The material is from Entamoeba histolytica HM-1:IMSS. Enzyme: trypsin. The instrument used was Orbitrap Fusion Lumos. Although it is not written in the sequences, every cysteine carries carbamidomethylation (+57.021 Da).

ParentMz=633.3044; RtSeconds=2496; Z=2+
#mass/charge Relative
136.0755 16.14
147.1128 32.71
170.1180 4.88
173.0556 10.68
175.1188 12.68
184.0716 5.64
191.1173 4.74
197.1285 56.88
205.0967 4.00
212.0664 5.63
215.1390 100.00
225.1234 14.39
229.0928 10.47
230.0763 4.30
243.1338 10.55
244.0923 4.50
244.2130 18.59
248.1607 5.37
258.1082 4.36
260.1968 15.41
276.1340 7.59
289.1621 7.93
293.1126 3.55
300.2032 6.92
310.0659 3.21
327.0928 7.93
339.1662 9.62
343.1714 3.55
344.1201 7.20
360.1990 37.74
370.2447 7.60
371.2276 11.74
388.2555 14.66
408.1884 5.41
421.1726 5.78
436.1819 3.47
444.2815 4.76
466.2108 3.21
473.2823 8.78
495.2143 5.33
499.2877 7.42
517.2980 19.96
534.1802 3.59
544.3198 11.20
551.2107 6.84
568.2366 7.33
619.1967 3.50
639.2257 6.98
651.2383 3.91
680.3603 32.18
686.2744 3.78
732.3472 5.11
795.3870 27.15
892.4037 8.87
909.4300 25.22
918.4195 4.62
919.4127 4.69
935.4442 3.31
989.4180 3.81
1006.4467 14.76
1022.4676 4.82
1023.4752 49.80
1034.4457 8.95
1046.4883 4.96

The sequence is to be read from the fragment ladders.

Precursor (2+) at m/z 633.3044: neutral mass 1264.594 Da.

y ladder (C-terminus first), start = water + proton (19.018):
y1 147.1128: +128.0950 = K
y2 260.1968: +113.0840 = L/I
y3 388.2555: +128.0587 = Q
y4 517.2980: +129.0425 = E
y5 680.3603: +163.0623 = Y
y6 795.3870: +115.0267 = D
y7 909.4300: +114.0430 = N
y8 1023.4752: +114.0452 = N
The last y ion falls 242.13 short of MH+, which corresponds to a gap that could be E + L/I, or K + N

What the steps support is (242.13 Da)NNDYEQLK; they leave the rest open. L = Leu or Ile.

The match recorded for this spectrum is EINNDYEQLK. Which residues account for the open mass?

242.13 = EI (calculated 242.127)
Whole peptide: calculated 1264.594 Da, measured 1264.594.

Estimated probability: 0.99
Interpreted peaks: 136.0755 -> imm(Y), 147.1128 -> y(1), 215.1390 -> a(2), 225.1234 -> b(2)-H2O, 229.0928 -> internal NN, 230.0763 -> internal ND, 243.1338 -> b(2), 258.1082 -> internal EQ, 260.1968 -> y(2), 293.1126 -> internal YE, 339.1662 -> b(3)-H2O, 344.1201 -> internal NND, 370.2447 -> y(3)-H2O, 371.2276 -> y(3)-NH3, 388.2555 -> y(3), 421.1726 -> internal YEQ, 499.2877 -> y(4)-H2O, 517.2980 -> y(4), 568.2366 -> b(5)-H2O, 680.3603 -> y(5), 795.3870 -> y(6), 892.4037 -> y(7)-NH3, 909.4300 -> y(7), 1006.4467 -> y(8)-NH3, 1023.4752 -> y(8)